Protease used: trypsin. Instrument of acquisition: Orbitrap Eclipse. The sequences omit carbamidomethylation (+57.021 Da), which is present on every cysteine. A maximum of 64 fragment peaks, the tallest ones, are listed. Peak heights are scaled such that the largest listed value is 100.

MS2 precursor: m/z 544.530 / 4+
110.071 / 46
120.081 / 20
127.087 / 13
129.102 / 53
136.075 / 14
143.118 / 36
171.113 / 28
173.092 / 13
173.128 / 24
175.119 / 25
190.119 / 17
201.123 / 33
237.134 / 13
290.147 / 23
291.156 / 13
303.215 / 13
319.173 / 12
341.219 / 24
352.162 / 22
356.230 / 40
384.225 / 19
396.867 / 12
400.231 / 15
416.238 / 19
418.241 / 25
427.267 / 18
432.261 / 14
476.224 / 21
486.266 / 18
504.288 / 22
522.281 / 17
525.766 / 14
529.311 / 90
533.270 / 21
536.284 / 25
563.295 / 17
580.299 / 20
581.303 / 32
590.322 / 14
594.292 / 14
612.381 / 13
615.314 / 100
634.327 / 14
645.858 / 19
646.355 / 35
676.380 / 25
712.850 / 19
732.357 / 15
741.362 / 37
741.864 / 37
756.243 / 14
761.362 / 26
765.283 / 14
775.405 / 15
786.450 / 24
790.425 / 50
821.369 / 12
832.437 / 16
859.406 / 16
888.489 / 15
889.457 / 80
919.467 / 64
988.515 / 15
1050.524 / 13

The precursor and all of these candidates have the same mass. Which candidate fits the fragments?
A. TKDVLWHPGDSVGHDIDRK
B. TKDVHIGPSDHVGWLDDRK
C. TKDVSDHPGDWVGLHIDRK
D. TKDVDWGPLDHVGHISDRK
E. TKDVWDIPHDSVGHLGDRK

B.

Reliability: almost certain
Fragment ions: y2 +RK (303.215), y3 +D (418.241), y4 +D (533.270), y5 +L (646.355), y6 +W (832.437), y7 +G (889.457), y8 +V (988.515), y9^2 +H (563.295), y12^2 +PSD (712.850), y13^2 +G (741.362), b3^2 +TKD (173.092), b5 +VH (581.303), b5^2 (291.156), b10 (1050.524), b10^2 (525.766), b11^2 +H (594.292), y1-18 (129.102), y3-18 (400.231), y13-18^2 (732.357), b6-18 (676.380), int. DVH (352.162), Imm-H (110.071), y13^2+i (741.864)